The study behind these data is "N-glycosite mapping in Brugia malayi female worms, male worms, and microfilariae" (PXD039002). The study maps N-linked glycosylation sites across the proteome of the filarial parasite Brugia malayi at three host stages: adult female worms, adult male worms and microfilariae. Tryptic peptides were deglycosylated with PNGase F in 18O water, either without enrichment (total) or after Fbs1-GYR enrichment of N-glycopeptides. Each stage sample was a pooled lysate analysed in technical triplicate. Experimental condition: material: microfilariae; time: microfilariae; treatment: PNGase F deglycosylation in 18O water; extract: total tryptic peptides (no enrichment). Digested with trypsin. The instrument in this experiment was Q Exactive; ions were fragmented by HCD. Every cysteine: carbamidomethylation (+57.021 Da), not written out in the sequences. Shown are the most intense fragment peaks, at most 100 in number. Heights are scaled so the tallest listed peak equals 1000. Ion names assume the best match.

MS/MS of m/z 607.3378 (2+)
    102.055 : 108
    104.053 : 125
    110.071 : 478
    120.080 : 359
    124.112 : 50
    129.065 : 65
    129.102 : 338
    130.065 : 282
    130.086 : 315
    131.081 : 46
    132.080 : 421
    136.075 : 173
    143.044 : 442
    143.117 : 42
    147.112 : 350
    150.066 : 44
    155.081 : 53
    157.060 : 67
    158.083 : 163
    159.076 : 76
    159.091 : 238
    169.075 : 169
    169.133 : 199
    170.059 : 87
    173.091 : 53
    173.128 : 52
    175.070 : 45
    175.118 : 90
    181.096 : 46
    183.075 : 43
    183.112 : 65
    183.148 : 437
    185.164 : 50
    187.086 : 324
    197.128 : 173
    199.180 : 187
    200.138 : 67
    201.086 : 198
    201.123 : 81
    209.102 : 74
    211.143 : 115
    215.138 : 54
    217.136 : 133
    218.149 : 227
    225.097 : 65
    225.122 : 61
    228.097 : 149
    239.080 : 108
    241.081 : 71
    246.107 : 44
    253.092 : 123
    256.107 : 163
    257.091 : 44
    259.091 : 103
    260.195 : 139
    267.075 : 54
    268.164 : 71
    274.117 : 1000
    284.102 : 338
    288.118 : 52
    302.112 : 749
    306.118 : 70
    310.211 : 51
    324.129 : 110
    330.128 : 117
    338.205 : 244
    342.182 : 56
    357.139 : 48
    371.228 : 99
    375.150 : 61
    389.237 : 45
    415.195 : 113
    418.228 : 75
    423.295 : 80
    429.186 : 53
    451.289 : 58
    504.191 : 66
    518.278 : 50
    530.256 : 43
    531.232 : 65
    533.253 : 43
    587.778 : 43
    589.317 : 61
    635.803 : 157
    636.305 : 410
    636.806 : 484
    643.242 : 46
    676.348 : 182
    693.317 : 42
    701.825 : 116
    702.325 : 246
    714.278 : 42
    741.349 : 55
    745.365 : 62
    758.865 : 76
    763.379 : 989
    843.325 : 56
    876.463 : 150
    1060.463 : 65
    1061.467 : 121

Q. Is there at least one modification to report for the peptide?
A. Reportable modification: yes; cyclisation to pyroglutamate on the N-terminus.

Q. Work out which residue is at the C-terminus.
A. K, lysine.

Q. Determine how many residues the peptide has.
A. 11 residues in total.

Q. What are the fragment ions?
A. [(147.112, "y(1)"), (260.195, "y(2)"), (389.237, "y(3)"), (518.278, "y(4)"), (589.317, "y(5)"), (676.348, "y(6)"), (763.379, "y(7)"), (876.463, "y(8)"), (225.122, "b(2)"), (338.205, "b(3)"), (451.289, "b(4)"), (129.102, "y(1)-H2O"), (130.086, "y(1)-NH3"), (371.228, "y(3)-H2O"), (745.365, "y(7)-H2O"), (197.128, "a(2)"), (310.211, "a(3)"), (423.295, "a(4)"), (102.055, "Imm-E")]

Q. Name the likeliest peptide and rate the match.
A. (pyro)-QILISSAEELK
Estimated confidence: almost certain
Other candidates: none
Likely co-fragmented peptide: DWIMPIGFDHADAEAK (3+), giving y(2) 218.149, b(2) 302.112, b(3) 415.195, y(4) 418.228, y(5) 533.253, y(7) 741.349, y(10) 1060.463